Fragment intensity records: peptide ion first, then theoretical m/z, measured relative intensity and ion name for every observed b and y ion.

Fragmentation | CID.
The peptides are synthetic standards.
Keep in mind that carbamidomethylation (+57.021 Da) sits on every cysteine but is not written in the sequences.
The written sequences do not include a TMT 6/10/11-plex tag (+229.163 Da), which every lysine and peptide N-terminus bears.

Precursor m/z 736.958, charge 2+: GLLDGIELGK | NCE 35
287.192 8 b1
376.276 7 y1
400.276 15 b2
433.297 17 y2
513.360 12 b3
546.381 23 y3
628.387 100 b4
675.424 20 y4
685.408 12 b5
788.508 4 y5
798.492 13 b6
845.529 96 y6
927.535 21 b7
960.556 18 y7
1040.619 10 b8
1073.640 10 y8
1097.640 5 b9
1186.724 3 y9

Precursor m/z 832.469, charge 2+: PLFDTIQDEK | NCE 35
376.276 19 y1
440.307 18 b2
505.318 76 y2
587.375 17 b3
620.345 13 y3
702.402 100 b4
748.404 18 y4
803.450 15 b5
861.488 11 y5
916.534 15 b6
962.536 80 y6
1044.593 12 b7
1077.562 26 y7
1159.620 74 b8
1224.631 20 y8
1288.662 15 b9
1337.715 5 y9

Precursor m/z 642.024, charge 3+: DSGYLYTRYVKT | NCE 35
345.197 21 b1
432.229 5 b2
448.282 5 y5^2
477.323 28 y2
489.251 7 b3
498.806 5 y6^2
576.392 21 y3
580.337 7 y7^2
593.309 56 b8^2
636.879 2 y8^2
652.314 23 b4
674.840 7 b9^2
724.375 7 b10^2
739.455 42 y4
746.922 23 y10^2
765.398 53 b5
790.438 100 y11^2
928.461 23 b6
1029.509 5 b7

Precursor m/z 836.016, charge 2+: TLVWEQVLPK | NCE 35
331.218 9 b1
376.276 16 y1
444.302 23 b2
473.328 100 y2
543.370 37 b3
586.413 23 y3
685.481 12 y4
729.450 17 b4
813.540 13 y5
858.492 23 b5
942.582 15 y6
986.551 28 b6
1085.619 46 b7
1128.661 30 y7
1198.703 58 b8
1227.730 9 y8
1340.814 4 y9

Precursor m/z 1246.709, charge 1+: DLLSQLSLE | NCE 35
458.281 9 b2
571.365 19 b3
589.319 2 y5
658.397 12 b4
676.351 1 y6
786.456 38 b5
899.540 68 b6
902.519 2 y8
986.572 57 b7
1099.656 100 b8

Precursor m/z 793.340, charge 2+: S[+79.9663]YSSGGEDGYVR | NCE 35
274.187 2 y2
397.169 9 b1
494.272 100 y4
560.232 2 b2
609.299 20 y5
647.264 3 b3
734.296 9 b4
738.342 2 y6
848.339 1 b6
852.385 18 y8
939.417 16 y9
977.381 8 b7
1026.449 16 y10
1092.408 42 b8
1149.430 3 b9
1189.512 24 y11
1312.493 11 b10
1411.562 7 b11

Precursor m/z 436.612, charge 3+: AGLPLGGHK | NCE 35
257.171 81 y2^2
285.682 32 y3^2
301.207 2 b1
314.192 68 y4^2
358.229 5 b2
370.734 3 y5^2
376.276 83 y1
419.261 31 y6^2
466.779 30 b8^2
471.313 100 b3
475.803 18 y7^2
504.314 2 y8^2
513.335 25 y2
568.366 18 b4
570.356 15 y3
627.378 50 y4
681.450 30 b5
738.471 17 b6
740.462 7 y5
795.493 32 b7
837.514 1 y6

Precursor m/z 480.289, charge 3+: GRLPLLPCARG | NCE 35
222.150 26 b2^2
232.140 1 y2
278.692 2 b3^2
280.634 18 y5^2
287.192 4 b1
303.178 5 y3
327.218 4 b4^2
337.176 2 y6^2
383.760 20 b5^2
393.718 1 y7^2
440.303 64 b6^2
442.245 8 y8^2
443.293 6 b2
463.208 12 y4
488.829 4 b7^2
498.787 1 y9^2
556.377 1 b3
560.261 100 y5
568.844 24 b8^2
604.363 25 b9^2
673.345 21 y6
766.514 5 b5
786.429 4 y7
879.598 4 b6
883.482 12 y8
996.566 3 y9

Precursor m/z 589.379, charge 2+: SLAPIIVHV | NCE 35
255.145 30 y2
354.214 9 y3
374.739 2 y7^2
430.286 6 b2
431.281 2 y8^2
467.298 3 y4
501.323 10 b3
530.839 100 b8^2
677.434 2 y6
711.460 14 b5
824.544 31 b6
923.613 83 b7

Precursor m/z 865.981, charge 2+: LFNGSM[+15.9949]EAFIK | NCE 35
343.254 42 b1
376.276 100 y1
489.360 57 y2
490.323 49 b2
604.366 45 b3
636.428 58 y3
661.387 21 b4
694.858 2 y10^2
707.465 71 y4
748.419 28 b5
836.508 35 y5
895.455 8 b6
983.543 10 y6
1024.497 38 b7
1070.575 5 y7
1095.534 26 b8
1127.597 29 y8
1241.640 27 y9
1242.603 47 b9
1355.687 46 b10
1388.708 35 y10

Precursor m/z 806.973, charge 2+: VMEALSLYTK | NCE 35
329.239 32 b1
376.276 30 y1
460.279 27 b2
477.323 49 y2
577.337 1 y8^2
589.322 77 b3
640.387 86 y3
642.857 1 y9^2
660.359 66 b4
753.471 48 y4
773.443 87 b5
840.503 100 y5
860.475 44 b6
953.587 49 y6
973.559 25 b7
1024.624 63 y7
1136.622 37 b8
1153.667 35 y8
1237.670 15 b9
1284.707 64 y9